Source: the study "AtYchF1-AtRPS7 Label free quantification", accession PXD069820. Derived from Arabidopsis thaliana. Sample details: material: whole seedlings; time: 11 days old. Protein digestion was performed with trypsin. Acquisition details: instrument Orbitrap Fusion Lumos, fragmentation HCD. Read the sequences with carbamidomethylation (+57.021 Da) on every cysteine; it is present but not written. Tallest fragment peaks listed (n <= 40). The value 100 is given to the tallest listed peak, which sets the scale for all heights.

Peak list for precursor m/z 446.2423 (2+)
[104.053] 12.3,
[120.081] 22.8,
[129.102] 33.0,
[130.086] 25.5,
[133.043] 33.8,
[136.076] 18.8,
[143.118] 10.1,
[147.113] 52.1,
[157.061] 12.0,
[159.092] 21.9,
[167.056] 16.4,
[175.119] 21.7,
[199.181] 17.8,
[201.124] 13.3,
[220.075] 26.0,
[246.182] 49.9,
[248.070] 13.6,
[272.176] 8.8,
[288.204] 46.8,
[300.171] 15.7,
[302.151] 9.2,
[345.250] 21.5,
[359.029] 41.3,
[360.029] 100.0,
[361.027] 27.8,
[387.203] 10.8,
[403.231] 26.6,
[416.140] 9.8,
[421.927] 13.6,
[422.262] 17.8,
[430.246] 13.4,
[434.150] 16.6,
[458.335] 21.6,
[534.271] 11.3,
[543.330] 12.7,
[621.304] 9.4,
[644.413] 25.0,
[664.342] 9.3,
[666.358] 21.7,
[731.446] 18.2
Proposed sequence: CSWLVVK
Est. probability: 0.99
PTMs: only the fixed ones; Elemental formula: C41H66N10O10S; Mass error: +1.8 ppm; Share of listed intensity explained: 42%; Precursor neutral mass: 890.470 Da
Interpreted peaks: 129.102 -> y1-H2O, 130.086 -> y1-NH3, 133.043 -> a1, 147.113 -> y1, 159.092 -> W immonium, 220.075 -> a2, 246.182 -> y2, 248.070 -> b2, 345.250 -> y3, 387.203 -> internal SWL, 416.140 -> b3-H2O, 434.150 -> b3, 458.335 -> y4, 644.413 -> y5, 731.446 -> y6